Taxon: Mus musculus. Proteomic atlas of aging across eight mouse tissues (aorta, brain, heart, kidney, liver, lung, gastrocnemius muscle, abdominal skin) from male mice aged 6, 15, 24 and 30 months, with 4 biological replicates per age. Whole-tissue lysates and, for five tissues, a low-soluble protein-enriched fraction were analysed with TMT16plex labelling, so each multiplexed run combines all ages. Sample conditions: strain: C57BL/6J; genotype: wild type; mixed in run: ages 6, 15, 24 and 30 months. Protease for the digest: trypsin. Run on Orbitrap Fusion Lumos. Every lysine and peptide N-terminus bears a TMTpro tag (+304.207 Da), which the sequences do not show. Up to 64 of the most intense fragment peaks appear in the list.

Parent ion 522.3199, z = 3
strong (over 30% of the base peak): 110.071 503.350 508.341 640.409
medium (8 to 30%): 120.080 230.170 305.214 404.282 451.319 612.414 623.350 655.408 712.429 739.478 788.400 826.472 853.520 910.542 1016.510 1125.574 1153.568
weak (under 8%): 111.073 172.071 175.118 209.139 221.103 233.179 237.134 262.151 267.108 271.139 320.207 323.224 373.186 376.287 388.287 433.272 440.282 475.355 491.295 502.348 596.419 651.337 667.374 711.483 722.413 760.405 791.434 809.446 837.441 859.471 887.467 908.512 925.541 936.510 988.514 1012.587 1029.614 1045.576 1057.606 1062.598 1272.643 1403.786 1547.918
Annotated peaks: 451.319 -> y1 | 508.341 -> y2 | 655.408 -> y3 | 712.429 -> y4 | 826.472 -> y5 | 925.541 -> y6 | 1062.598 -> y7 | 404.282 -> b1 | 503.350 -> b2 | 640.409 -> b3 | 739.478 -> b4 | 853.520 -> b5 | 910.542 -> b6 | 1057.606 -> b7 | 809.446 -> y5-NH3 | 908.512 -> y6-NH3 | 1045.576 -> y7-NH3 | 376.287 -> a1 | 475.355 -> a2 | 612.414 -> a3 | 711.483 -> a4 | 1029.614 -> a7 | 172.071 -> NG internal | 209.139 -> VH-CO internal | 237.134 -> VH internal | 271.139 -> VNG internal | 110.071 -> imm. H | 120.080 -> imm. F | 305.214 -> cleaved tag | 111.073 -> imm. H isotope
Interpretation: VVHVNGFGK (0.99)
Modified residues: only the fixed ones
Formula: C60[13C]14H119N15[15N]4O17
Precursor mass error: -0.2 ppm
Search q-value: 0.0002
Taxon: Mus musculus
Measured neutral mass: 1563.938 Da